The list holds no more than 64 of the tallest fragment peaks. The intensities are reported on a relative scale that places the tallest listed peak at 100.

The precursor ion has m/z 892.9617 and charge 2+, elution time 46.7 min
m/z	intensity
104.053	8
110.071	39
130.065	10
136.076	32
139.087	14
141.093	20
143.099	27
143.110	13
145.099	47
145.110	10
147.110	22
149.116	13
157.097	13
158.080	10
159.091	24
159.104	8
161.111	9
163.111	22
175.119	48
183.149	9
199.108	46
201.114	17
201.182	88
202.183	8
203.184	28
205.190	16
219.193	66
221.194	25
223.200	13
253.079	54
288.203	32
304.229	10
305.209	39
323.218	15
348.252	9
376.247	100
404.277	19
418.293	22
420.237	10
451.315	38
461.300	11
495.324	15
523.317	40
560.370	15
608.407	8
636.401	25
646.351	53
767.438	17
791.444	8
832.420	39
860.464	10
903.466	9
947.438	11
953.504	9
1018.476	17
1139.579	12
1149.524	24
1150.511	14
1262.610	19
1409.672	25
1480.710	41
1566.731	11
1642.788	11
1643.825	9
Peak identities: 104.053: imm. M, 175.119: y1, 288.203: y2, 348.252: a1, 376.247: b1, 495.324: a2, 523.317: b2, 608.407: a3, 636.401: b3, 646.351: y5, 767.438: b4, 832.420: y7, 947.438: y8, 953.504: b6, 1018.476: y9, 1139.579: b8, 1149.524: y10, 1262.610: y11, 1409.672: y12, 1480.710: b11-NH3
Likeliest peptide: [iTRAQ8plex]-AFLMAN[Deamidated]ADTQELR
Assignment confidence: almost certain
Competing matches: nothing close
Modified residues: an iTRAQ 8-plex tag on the N-terminus and deamidation on N6
Theoretical neutral mass: 1783.9081 Da
Protein match: 4F2 cell-surface antigen heavy chain (C7M84_018064, A0A3R7PZ26)
Location: 235-247
Neutral mass: 1783.909 Da
Residues the ladder does not order: A7-D8, T9-E11

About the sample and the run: Taxon: Penaeus vannamei. Experimental condition: material: hepatopancreas; treatment: white spot syndrome virus infection; time: 12 h post infection. Protease: trypsin. Measurements were performed with Q Exactive HF as the instrument.